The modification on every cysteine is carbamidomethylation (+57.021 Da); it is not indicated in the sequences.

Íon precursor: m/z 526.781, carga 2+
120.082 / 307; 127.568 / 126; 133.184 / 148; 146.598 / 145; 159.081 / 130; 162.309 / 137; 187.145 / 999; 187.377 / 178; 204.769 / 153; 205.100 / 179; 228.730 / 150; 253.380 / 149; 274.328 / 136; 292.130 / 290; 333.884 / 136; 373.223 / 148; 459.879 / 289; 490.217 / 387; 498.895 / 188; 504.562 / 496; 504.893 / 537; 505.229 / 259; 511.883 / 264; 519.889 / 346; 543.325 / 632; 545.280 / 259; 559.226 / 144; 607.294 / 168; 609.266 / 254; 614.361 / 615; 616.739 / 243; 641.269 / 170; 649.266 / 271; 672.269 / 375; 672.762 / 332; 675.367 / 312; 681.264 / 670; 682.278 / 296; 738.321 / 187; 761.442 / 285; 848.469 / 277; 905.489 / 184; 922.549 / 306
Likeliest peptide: FGSFAGLPTR
Estimated confidence: 0.99
Chemical formula: C49H73N13O13
Cleavages seen: 6 of 9
Precursor neutral mass: 1051.547 Da
Termini: one end was not made by the enzyme
Peak assignments: 120.082 = Imm-F, 205.100 = b2, 292.130 = b3, 373.223 = y3, 543.325 = y5, 614.361 = y6, 761.442 = y7, 848.469 = y8, 905.489 = y9

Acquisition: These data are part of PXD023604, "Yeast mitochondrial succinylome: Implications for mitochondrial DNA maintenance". The specimen is from Saccharomyces cerevisiae. Conditions of this sample: material: mitochondria (mitoplasts); genotype: wild type; extract: anti-succinyllysine enrichment. Protease used: trypsin. Acquired on LTQ Orbitrap Elite with HCD.